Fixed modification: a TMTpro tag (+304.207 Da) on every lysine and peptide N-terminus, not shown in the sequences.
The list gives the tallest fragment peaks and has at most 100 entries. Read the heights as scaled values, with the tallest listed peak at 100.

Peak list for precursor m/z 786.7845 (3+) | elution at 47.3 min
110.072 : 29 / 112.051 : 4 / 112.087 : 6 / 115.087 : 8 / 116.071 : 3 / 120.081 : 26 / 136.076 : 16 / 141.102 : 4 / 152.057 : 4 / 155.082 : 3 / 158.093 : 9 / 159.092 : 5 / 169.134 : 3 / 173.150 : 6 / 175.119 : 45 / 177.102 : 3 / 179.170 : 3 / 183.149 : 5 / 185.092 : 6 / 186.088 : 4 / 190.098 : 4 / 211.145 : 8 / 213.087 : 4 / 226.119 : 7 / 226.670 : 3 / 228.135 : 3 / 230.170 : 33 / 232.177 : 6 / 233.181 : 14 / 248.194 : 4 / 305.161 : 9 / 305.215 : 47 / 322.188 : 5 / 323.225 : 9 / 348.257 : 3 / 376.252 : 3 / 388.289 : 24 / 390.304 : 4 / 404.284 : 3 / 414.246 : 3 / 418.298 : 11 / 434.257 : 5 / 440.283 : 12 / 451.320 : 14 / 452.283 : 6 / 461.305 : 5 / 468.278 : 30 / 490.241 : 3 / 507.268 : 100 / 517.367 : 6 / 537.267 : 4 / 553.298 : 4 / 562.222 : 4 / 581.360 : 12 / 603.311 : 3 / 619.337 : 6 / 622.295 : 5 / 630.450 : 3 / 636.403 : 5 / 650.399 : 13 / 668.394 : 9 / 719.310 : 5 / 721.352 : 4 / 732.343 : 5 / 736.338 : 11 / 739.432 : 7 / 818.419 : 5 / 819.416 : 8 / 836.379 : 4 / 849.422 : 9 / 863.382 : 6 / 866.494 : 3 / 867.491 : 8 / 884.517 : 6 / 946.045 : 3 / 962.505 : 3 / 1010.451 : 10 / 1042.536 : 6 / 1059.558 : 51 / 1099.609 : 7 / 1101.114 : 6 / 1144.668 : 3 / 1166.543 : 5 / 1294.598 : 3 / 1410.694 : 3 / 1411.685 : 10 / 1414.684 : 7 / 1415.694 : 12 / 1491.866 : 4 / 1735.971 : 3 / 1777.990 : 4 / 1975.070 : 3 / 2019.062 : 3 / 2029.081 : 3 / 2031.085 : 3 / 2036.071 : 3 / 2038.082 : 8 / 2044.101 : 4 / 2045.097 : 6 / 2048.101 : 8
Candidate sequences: {"YLSAQKPLLNDGQFR": 0.99}
Elemental formula: C95[13C]14H174N24[15N]4O29 | Monoisotopic mass: 2357.3353 Da | Error: -1.5 ppm | Cleavages seen: 13 of 14 | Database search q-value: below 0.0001 | Protein match: Carnitine O-palmitoyltransferase 2, mitochondrial (CPT2, P23786) | Residues: 64-78 | Organism: Homo sapiens | Observed mass: 2357.332 Da
Assignments:
112.087	imm(R-NH3)
120.081	imm(F)
136.076	imm(Y)
158.093	y1-NH3+
175.119	y1+
183.149	internal-PL-CO
186.088	internal-GQ
211.145	internal-PL
228.135	internal-LN
305.161	y2-NH3+
305.215	whole tag
322.188	y2+
440.283	a1+
468.278	b1+
490.241	y4-NH3+
507.268	y4+
553.298	internal-PLLND
581.360	b2+
622.295	y5+
650.399	b6++
668.394	b3+
719.310	y6-NH3+
736.338	y6+
739.432	b4+
849.422	y7+
867.491	b5+
946.045	y14++
962.505	y8+
1042.536	y9-NH3+
1059.558	y9+
1491.866	y10+
1777.990	y13+

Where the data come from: The material is from Homo sapiens. Sample conditions: strain: LNCaP; material: nuclear lysate. Proteolysis: trypsin. For these measurements the instrument was Orbitrap Exploris 480 and fragmentation was done by HCD.